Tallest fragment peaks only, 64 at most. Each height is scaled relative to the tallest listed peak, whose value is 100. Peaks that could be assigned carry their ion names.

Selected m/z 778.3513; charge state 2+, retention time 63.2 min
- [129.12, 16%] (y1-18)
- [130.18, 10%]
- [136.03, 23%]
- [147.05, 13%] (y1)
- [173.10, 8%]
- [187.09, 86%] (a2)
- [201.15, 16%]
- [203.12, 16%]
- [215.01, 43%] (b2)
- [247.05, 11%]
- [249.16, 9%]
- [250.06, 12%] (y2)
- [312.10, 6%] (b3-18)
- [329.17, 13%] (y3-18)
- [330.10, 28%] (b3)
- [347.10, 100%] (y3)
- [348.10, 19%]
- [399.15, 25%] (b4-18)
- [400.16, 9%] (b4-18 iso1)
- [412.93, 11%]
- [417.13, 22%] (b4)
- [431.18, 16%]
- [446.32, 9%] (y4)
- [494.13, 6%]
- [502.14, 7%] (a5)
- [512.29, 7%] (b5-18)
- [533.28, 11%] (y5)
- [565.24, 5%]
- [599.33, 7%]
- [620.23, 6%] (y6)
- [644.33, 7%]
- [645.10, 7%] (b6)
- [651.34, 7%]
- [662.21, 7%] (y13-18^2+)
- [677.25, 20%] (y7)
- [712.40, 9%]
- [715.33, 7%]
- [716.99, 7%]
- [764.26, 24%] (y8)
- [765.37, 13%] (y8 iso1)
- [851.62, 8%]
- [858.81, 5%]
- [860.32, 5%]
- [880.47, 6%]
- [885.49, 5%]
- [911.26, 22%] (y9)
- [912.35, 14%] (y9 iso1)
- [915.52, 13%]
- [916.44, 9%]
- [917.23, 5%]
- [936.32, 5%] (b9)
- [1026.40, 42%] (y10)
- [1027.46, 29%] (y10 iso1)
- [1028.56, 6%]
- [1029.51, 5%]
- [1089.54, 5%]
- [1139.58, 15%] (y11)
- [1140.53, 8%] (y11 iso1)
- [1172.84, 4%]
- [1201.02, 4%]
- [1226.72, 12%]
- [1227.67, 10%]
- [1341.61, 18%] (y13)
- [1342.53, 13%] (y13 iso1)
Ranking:
1) DVDSLDFSGSSVPCK [confident]
PTMs: none
Monoisotopic mass: 1554.6872 Da
Precursor error: +0.6 ppm
Backbone bonds with an ion: 13 of 14
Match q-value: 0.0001
From protein: TRPM8 channel-associated factor homolog (LOC108711268, A0A1L8GZZ1)
Position in protein: 13-27

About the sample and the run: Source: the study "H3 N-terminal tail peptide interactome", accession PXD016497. The sample comes from Xenopus laevis. Conditions of this sample: material: egg extract; extract: biotinylated H3.3 N-terminal tail peptide pull-down, streptavidin beads. The peptides come from proteins digested with trypsin. Precursors were fragmented using HCD; instrument: Orbitrap Fusion. Fragments were measured at unit resolution, so match them within 0.5 m/z.